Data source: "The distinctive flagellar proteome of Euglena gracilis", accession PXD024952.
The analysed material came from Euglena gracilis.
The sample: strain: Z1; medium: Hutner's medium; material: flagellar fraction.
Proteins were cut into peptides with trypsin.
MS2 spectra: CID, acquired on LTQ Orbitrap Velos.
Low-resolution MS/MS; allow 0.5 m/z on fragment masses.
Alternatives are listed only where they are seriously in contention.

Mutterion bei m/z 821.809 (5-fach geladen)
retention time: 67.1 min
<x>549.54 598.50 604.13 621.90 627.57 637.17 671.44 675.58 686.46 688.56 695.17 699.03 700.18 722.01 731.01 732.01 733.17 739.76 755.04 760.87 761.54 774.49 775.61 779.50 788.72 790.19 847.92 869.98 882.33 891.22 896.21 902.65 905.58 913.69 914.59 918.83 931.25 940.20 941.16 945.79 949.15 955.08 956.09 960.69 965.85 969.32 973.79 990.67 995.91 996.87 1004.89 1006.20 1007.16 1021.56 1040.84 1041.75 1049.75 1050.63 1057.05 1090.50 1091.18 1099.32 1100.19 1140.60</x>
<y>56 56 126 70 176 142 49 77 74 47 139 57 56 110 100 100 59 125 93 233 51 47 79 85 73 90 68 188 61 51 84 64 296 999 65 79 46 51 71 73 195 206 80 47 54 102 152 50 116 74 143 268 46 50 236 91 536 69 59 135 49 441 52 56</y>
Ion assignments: 790.19 [y14²⁺]; 869.98 [y15²⁺]; 913.69 [y16²⁺]; 1006.20 [y18²⁺]; 1049.75 [y19²⁺]; 1099.32 [y20²⁺]; 969.32 [b9]; 731.01 [b13²⁺]; 905.58 [b16²⁺]; 955.08 [b17²⁺]; 1004.89 [b18²⁺]; 949.15 [y17²⁺ or y26³⁺]
What it could be:
1. TIVM[+15.9949]GVNHTEYQASM[+15.9949]DVVSNASC[+57.0215]TTNC[+57.0215]LAPLVHVLLK	98%
Molecular formula: C174H286N48O58S4
Backbone bonds with an ion: 9 of 36
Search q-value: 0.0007
Neutral mass: 4104.009 Da